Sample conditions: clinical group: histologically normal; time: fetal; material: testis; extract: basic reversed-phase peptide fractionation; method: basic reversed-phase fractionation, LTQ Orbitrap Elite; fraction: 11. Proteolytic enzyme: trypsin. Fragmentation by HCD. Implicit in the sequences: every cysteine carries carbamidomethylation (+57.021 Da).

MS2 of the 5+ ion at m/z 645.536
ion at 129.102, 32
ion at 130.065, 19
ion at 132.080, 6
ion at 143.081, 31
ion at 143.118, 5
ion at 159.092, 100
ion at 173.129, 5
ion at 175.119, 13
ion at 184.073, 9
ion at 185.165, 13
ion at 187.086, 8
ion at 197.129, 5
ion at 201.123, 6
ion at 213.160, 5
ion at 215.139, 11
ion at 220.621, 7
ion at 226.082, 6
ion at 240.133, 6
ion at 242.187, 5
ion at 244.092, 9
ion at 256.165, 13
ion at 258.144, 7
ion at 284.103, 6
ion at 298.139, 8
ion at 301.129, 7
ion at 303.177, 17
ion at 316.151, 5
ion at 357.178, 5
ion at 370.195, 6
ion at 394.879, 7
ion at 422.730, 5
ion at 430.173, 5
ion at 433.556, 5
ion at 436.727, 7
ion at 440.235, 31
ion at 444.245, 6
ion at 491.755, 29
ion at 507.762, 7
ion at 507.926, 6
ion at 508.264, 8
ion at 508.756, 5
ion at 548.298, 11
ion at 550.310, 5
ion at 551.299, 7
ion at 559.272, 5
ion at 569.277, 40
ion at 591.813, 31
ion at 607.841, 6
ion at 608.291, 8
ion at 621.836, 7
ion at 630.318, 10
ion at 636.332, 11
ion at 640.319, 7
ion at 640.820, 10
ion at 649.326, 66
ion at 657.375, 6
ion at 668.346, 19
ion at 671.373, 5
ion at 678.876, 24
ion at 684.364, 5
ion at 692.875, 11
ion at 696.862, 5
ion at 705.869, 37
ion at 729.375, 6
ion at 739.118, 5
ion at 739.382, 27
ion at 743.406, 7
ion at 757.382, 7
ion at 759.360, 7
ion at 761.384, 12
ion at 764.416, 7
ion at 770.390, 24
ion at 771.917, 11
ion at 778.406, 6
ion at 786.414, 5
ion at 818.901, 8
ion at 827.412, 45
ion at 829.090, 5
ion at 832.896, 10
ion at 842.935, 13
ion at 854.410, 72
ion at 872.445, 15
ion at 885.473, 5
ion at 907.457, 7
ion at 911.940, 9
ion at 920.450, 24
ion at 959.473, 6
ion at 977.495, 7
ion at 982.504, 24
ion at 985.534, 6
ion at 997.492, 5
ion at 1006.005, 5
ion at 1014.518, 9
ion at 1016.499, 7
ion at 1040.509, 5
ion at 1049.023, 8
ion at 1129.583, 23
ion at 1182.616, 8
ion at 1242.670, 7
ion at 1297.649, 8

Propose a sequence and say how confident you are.
1) (carb)-VISEREKEISGLWNELDSLKDAVEHQR (very high)

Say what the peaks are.
b1 = 143.081 | W immonium = 159.092 | int. IS-CO = 173.129 | y1 = 175.119 | int. IS = 201.123 | y3^2 = 220.621 | int. NE-H2O = 226.082 | int. EK-H2O = 240.133 | int. LK = 242.187 | int. NE = 244.092 | b2 = 256.165 | int. EK = 258.144 | int. LDS-H2O = 298.139 | int. WN = 301.129 | y2 = 303.177 | int. LDS = 316.151 | int. NEL = 357.178 | y6^2 = 370.195 | y10^3 = 394.879 | int. WNE = 430.173 | y3 = 440.235 | int. DSLK = 444.245 | y8^2 = 491.755 | b8^2 = 507.762 | b8^2 iso1 = 508.264 | y9^2 = 548.298 | y4 = 569.277 | y10^2 = 591.813 | b11^2 = 636.332 | y11-H2O^2 = 640.319 | y11-H2O^2 iso1 = 640.820 | y11^2 = 649.326 | y5 = 668.346 | b12-NH3^2 = 684.364 | b12^2 = 692.875 | y12-H2O^2 = 696.862 | y12^2 = 705.869 | y6 = 739.382 | b6 = 757.382 | y13-H2O^2 = 761.384 | y13^2 = 770.390 | y14-NH3^2 = 818.901 | y14^2 = 827.412 | b21^3 = 829.090 | b14^2 = 842.935 | y7 = 854.410 | b7 = 885.473 | b15^2 = 907.457 | y15-NH3^2 = 911.940 | y15^2 = 920.450 | y8 = 982.504 | b8-NH3 = 997.492 | b8 = 1014.518 | y18-NH3^2 = 1040.509 | y18^2 = 1049.023 | y10 = 1182.616 | y11 = 1297.649